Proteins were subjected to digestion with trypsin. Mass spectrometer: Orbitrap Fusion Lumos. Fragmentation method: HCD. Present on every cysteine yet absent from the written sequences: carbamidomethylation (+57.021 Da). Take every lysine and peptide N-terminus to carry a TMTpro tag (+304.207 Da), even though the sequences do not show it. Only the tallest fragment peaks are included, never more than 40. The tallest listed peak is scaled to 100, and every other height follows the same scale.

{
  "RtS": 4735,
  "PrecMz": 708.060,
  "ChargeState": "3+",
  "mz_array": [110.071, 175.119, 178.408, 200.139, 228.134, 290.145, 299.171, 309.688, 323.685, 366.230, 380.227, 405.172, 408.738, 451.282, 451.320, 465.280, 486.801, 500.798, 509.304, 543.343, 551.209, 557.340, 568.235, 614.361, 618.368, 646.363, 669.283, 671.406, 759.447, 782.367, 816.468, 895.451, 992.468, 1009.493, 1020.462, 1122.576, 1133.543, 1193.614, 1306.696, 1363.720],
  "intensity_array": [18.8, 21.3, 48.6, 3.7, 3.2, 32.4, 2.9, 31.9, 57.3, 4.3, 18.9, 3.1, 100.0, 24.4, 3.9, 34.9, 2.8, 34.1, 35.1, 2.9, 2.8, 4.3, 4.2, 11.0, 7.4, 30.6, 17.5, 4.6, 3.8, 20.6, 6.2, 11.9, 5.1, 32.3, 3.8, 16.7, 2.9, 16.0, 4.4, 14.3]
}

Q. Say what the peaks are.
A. 175.119: y1, 290.145: y2, 405.172: y3, 568.235: y4, 669.283: y5, 782.367: y6, 895.451: y7, 1009.493: y8, 1122.576: y9, 1193.614: y10, 1306.696: y11, 1363.720: y12, 509.304: b2, 646.363: b3, 323.685: b3 2+, 759.447: b4, 380.227: b4 2+, 816.468: b5, 408.738: b5 2+, 465.280: b6 2+, 500.798: b7 2+, 557.340: b8 2+, 614.361: b9 2+, 551.209: y4-NH3, 992.468: y8-NH3, 618.368: a3, 200.139: int IN-CO, 228.134: int IN, 299.171: int AIN, 110.071: Imm-H

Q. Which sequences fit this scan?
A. FGHLGLAINLITYDDR, very high, 99%